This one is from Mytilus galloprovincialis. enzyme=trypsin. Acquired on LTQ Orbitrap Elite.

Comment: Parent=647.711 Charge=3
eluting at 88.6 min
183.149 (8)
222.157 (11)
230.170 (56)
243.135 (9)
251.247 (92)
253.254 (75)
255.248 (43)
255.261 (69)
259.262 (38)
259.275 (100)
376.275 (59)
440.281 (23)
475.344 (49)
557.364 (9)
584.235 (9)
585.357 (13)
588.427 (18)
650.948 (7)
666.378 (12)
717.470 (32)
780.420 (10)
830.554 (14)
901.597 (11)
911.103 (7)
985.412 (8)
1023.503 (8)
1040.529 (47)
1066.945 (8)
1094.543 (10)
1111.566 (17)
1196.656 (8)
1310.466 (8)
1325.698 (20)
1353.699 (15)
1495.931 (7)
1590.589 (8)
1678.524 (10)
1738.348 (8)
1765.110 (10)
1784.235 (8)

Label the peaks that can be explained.
376.275 = y1, 475.344 = y2, 588.427 = y3, 717.470 = y4, 830.554 = y5, 901.597 = y6, 1040.529 = b7, 1111.566 = b8, 1353.699 = b10, 440.281 = b2-NH3, 666.378 = b4-NH3, 780.420 = b5-NH3, 1023.503 = b7-NH3, 1094.543 = b8-NH3, 1325.698 = a10, 584.235 = PENQD internal, 230.170 = tag ion

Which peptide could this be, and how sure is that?
[+229.1629]-ARPENQDALEIVK[+229.1629] (very strong)

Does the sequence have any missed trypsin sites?
None.